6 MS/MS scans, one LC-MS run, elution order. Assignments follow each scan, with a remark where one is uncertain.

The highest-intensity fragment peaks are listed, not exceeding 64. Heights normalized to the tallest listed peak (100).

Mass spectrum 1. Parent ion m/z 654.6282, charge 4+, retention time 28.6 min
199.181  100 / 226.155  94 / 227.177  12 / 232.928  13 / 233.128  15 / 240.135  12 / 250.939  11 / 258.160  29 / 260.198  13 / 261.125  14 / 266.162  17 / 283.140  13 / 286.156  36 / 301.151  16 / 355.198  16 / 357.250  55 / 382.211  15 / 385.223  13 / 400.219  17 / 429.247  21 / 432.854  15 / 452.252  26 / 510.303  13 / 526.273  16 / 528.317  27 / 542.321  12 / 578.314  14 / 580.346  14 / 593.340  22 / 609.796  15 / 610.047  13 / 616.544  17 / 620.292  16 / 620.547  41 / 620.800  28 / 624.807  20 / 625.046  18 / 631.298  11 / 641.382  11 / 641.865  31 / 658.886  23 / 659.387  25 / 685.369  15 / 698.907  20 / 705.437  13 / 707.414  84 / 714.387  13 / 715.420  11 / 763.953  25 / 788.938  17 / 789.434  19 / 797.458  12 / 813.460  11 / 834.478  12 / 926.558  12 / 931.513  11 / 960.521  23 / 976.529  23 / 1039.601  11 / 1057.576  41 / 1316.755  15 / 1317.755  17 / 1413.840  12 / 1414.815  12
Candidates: {"LIKGDKVWVYPPEKKEKGYPKL": "90%"}
Error: -1.9 ppm; Protein's organism: Homo sapiens; Measured neutral mass: 2614.484 Da; Residues the ladder does not order: K3-V7, W8-V9, E13-K15, K17-Y19, K21-L22
Peak labels:
199.18: a2+
707.41: y12++
357.25: y3+
641.87: b11-NH3++
452.25: int(PPEK)
659.39: y11++ iso1
658.89: y11++
593.34: b10-NH3++
429.25: int(KGDK)
698.91: b12++
789.43: y13++ iso1
1317.76: y11+ iso1
400.22: int(GDKV)
788.94: y13++
355.20: int(PEK)
301.15: int(KGD)
1316.76: y11+
580.35: int(PPEKK)
260.20: y2+
510.30: b5-NH3+
385.22: int(VWV)
705.44: y6+
227.18: b2+
834.48: y7+
1413.84: y12+
931.51: y15++
641.38: b11-H2O++
1039.60: b18-H2O++

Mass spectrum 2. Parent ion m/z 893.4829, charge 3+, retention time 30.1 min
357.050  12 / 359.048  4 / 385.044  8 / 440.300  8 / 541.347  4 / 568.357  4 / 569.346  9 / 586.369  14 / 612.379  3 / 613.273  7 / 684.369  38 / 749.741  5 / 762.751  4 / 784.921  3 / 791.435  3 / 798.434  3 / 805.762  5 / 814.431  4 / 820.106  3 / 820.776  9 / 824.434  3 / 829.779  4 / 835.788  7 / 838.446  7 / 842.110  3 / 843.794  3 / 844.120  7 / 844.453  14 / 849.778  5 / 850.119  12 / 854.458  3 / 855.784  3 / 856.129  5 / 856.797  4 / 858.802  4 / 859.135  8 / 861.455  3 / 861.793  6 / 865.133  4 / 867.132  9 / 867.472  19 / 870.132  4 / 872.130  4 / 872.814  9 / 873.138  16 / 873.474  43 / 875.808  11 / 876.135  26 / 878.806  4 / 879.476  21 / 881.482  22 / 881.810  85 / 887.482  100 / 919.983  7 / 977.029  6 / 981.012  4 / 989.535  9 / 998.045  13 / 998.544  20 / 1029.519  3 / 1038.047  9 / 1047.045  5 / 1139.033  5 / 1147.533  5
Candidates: {"ALVREDRGGRRVHRFQSPAGTEAL": "60%", "other": "40%"}
Measured neutral mass: 2677.427 Da
Peak labels:
887.48: p-H2O+++
684.37: b6+
879.48: b8-H2O+
998.54: y18++ iso1
998.05: y18++
569.35: b5+
989.54: y18-NH3++
440.30: b4+
1047.05: y19-NH3++
541.35: a5+
784.92: y14++
854.46: y15-NH3++

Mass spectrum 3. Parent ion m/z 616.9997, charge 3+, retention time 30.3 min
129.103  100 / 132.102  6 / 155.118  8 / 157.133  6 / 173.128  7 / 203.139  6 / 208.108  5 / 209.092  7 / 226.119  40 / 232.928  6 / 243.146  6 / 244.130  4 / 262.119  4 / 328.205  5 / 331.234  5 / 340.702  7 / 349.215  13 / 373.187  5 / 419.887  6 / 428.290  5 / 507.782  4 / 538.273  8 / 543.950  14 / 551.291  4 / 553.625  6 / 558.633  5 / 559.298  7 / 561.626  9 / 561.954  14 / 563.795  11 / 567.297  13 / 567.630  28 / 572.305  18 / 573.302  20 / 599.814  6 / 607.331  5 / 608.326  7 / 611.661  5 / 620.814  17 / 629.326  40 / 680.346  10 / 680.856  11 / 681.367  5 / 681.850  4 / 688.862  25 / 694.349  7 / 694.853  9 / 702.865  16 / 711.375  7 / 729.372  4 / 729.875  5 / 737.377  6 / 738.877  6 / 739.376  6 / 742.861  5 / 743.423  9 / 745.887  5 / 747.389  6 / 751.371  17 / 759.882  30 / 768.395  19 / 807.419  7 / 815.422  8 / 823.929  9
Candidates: {"RRRVEPYGENFNKAL": "99%"}
Error: +1.0 ppm; Protein's organism: Homo sapiens; Measured neutral mass: 1847.977 Da; Residues the ladder does not order: R1-E5, P6-G8
Peak labels:
629.33: b10++
759.88: b12++
572.31: b9++
620.81: b10-NH3++
751.37: b12-NH3++
702.87: b11++
349.22: b5++
563.80: b9-NH3++
694.85: b11-NH3++ iso1
823.93: b13++
815.42: b13-NH3++
340.70: b5-NH3++
694.35: b11-NH3++
132.10: y1+
203.14: y2+
331.23: y3+
507.78: b8++

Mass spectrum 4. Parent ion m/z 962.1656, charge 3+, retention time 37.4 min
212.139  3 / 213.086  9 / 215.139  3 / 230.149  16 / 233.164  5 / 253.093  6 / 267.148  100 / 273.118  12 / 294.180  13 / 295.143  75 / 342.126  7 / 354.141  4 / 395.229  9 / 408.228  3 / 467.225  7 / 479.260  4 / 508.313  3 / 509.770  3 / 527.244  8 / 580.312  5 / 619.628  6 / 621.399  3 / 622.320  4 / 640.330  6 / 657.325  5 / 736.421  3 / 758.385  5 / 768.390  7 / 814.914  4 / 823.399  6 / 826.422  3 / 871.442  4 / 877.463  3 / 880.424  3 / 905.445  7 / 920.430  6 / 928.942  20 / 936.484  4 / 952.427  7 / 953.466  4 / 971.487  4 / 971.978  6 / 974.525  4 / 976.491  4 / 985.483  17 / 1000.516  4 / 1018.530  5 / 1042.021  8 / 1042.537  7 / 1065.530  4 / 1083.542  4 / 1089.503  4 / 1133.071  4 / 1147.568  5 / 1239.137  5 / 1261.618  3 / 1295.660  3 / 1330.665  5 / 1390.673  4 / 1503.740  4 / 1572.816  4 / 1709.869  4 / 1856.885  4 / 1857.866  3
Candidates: {"FFLPDEGKLQHLENELTHDIITKF": "90%"}
Error: -2.0 ppm; Protein's organism: Homo sapiens; Measured neutral mass: 2883.475 Da; Residues the ladder does not order: P4-Q10, L12-L16, T17-H18, K23-F24
Peak labels:
267.15: a2+
295.14: b2+
230.15: int(TK)
294.18: y2+
213.09: int(PD)
395.23: y3+
527.24: int(PDEGK)
467.23: int(LTHD)
342.13: int(PDE)
640.33: int(PDEGKL)
253.09: int(HD)
1239.14: y21++
354.14: int(THD)
974.53: y8+
1572.82: y13+
1709.87: y14+
479.26: y8-NH3++
826.42: b14-NH3++
736.42: y6+
621.40: y5+
215.14: int(LT)
508.31: y4+
1295.66: y22++
408.23: b3+
212.14: int(TK-H2O)

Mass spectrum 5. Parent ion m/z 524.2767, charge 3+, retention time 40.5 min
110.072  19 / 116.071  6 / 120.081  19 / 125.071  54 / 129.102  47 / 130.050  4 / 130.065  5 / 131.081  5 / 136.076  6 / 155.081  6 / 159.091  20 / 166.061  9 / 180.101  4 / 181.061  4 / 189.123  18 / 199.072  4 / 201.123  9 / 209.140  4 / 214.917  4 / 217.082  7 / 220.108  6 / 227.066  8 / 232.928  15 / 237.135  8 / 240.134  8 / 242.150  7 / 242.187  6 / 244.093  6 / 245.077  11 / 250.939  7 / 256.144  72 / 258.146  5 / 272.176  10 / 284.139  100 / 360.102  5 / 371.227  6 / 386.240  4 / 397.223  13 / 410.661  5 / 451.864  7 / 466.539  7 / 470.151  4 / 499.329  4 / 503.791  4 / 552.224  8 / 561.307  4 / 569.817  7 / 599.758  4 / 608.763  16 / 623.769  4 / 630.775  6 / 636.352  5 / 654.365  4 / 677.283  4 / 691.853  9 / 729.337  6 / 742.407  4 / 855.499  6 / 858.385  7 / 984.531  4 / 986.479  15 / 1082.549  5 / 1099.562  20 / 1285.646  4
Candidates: {"PWLKEKLQDEDLG": "90%"}
Error: +2.8 ppm; Protein's organism: Homo sapiens; Measured neutral mass: 1569.808 Da; Residues the ladder does not order: P1-W2, K4-E5, K6-D9, E10-D11, L12-G13
Peak labels:
284.14: b2+
256.14: a2+
159.09: imm(W)
189.12: y2+
397.22: b3+
691.85: b11++
569.82: b9++
371.23: int(LKE)
636.35: b5-H2O+
360.10: int(DED)
654.37: b5+
386.24: int(KEK)
503.79: b8-NH3++
561.31: b9-NH3++

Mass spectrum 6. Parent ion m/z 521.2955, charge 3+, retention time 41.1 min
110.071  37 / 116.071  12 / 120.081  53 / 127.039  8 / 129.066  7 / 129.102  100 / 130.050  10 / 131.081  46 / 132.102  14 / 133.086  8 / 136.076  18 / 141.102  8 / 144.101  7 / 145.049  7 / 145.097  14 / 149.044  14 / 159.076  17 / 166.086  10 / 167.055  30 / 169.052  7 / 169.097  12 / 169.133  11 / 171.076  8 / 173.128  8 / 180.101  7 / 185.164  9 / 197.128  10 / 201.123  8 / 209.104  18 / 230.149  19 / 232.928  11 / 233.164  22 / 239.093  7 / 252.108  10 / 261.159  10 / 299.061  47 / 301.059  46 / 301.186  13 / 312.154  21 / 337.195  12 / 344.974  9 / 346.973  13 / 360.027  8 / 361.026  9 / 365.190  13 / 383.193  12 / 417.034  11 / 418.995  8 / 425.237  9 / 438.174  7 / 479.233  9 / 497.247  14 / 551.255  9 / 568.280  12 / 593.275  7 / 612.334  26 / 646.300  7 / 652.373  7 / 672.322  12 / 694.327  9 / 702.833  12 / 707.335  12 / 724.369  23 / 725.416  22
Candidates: {"TKAPVDLLGVAHNNL": "99%"}
Error: +1.5 ppm; Protein's organism: Homo sapiens; Measured neutral mass: 1560.865 Da; Residues the ladder does not order: T1-K2, P4-D6, G9-V10, H12-N14
Peak labels:
110.07: imm(H)
612.33: b6+
724.37: y7+
725.42: b7+
230.15: b2+
132.10: y1+
497.25: y4+
301.19: b3+
568.28: y5+
479.23: y4-H2O+
551.26: y5-NH3+

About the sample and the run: The origin of the sample is Homo sapiens. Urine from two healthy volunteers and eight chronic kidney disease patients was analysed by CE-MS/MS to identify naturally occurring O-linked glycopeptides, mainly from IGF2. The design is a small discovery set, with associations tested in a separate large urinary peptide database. Sample details: material: urine; method: CE-MS/MS, Orbitrap Velos, positive mode, HCD. Digestion enzyme: none used.